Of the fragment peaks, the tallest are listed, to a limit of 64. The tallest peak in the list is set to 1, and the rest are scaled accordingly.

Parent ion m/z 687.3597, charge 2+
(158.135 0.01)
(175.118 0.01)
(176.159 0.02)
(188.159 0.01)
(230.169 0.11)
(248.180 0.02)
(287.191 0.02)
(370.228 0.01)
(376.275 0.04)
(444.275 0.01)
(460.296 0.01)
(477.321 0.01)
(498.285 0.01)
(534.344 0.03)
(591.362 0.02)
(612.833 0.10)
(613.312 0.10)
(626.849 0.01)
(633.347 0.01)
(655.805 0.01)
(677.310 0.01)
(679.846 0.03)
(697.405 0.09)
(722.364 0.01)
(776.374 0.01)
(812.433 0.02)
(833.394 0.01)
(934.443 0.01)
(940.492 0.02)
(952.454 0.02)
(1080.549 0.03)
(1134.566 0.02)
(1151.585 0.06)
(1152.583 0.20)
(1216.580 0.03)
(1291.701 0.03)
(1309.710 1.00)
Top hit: [+229.1629]-GM[+15.9949]QDYGTK[+229.1629] - probable
PTMs: a TMT 6/10/11-plex tag on the N-terminus, oxidation on M2 and a TMT 6/10/11-plex tag on K8
Calculated mass: 1372.7062 Da
Error: -1.0 ppm
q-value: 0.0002
Protein: EF-hand domain-containing protein (NEMVEDRAFT_v1g128801, A7SRH0)
Position in protein: 22-29
Protein's organism: Nematostella vectensis
Measured neutral mass: 1372.705 Da
Fragment matches:
ion	m/z
whole tag	230.169
b4-CH4SO	613.312
y4	697.405
y1	376.275
y3	534.344
b1	287.191
y5	812.433
y6	940.492
b4	677.310
b5-CH4SO	776.374
y2	477.321
b2-CH4SO	370.228
y2-NH3	460.296
b3-CH4SO	498.285
b7-CH4SO	934.443
b6-CH4SO	833.394

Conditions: Species of origin: Nematostella vectensis. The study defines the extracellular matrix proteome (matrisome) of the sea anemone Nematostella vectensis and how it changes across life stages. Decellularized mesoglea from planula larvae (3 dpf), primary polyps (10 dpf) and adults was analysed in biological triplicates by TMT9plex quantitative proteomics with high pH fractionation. Conditions of this sample: material: decellularized mesoglea (extracellular matrix). Digested with trypsin. The data come from Q Exactive.